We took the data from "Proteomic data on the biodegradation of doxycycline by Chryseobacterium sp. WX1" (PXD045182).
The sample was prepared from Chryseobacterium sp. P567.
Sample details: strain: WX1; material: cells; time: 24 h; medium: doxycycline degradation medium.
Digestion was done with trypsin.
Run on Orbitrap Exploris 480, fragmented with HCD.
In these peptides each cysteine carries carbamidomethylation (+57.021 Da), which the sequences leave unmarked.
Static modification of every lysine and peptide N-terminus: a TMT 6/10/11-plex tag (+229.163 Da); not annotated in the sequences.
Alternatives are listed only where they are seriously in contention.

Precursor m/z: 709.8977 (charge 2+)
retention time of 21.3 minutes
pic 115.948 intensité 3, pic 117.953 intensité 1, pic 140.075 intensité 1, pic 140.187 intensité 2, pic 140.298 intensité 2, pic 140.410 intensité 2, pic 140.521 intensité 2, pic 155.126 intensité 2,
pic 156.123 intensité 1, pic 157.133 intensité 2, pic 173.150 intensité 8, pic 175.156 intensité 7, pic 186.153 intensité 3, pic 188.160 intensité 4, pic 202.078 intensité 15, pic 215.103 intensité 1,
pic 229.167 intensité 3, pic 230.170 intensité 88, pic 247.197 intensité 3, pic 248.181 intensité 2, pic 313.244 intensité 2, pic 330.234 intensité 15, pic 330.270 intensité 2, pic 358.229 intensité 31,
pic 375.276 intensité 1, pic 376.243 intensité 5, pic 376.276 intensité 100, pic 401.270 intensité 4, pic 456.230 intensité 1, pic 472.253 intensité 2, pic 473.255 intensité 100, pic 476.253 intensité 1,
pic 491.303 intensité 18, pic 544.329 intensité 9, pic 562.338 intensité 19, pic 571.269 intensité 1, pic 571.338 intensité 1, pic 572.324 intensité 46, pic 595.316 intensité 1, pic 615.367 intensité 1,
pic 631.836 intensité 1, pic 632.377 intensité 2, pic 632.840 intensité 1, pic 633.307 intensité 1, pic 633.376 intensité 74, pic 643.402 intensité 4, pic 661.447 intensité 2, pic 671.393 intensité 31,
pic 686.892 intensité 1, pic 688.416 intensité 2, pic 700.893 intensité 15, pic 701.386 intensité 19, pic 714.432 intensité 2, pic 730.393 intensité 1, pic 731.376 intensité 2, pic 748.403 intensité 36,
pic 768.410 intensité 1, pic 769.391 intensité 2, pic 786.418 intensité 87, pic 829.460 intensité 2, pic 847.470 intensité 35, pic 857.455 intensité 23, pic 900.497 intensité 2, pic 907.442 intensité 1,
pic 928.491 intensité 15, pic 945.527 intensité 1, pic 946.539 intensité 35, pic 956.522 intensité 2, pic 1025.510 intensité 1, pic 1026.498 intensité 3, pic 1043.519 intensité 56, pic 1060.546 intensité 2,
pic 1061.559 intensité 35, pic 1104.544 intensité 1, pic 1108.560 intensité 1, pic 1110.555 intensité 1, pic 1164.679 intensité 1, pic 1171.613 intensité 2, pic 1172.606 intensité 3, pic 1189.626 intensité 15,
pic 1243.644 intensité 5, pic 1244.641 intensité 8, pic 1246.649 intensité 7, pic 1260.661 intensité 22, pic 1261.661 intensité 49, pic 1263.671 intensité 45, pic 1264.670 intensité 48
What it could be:
  QDVVDAADK	confident, 99%
Formula: C55[13C]8H105N13[15N]2O21
Monoisotopic mass: 1417.7819 Da
Precursor error: -0.7 ppm
Intensity explained: 74%
Labelled peaks:
m/z 376.276: y1
m/z 491.303: y2
m/z 562.338: y3
m/z 633.376: y4
m/z 748.403: y5
m/z 847.470: y6
m/z 946.539: y7
m/z 1061.559: y8
m/z 358.229: b1
m/z 473.255: b2
m/z 572.324: b3
m/z 671.393: b4
m/z 786.418: b5
m/z 857.455: b6
m/z 928.491: b7
m/z 1043.519: b8
m/z 615.367: y4-H2O
m/z 730.393: y5-H2O
m/z 731.376: y5-NH3
m/z 829.460: y6-H2O
m/z 456.230: b2-NH3
m/z 768.410: b5-H2O
m/z 769.391: b5-NH3
m/z 1025.510: b8-H2O
m/z 1026.498: b8-NH3
m/z 330.234: a1
m/z 544.329: a3
m/z 643.402: a4
m/z 900.497: a7
m/z 700.893: precursor-H2O 2+
m/z 701.386: precursor-NH3 2+
m/z 215.103: DV internal
m/z 230.170: intact tag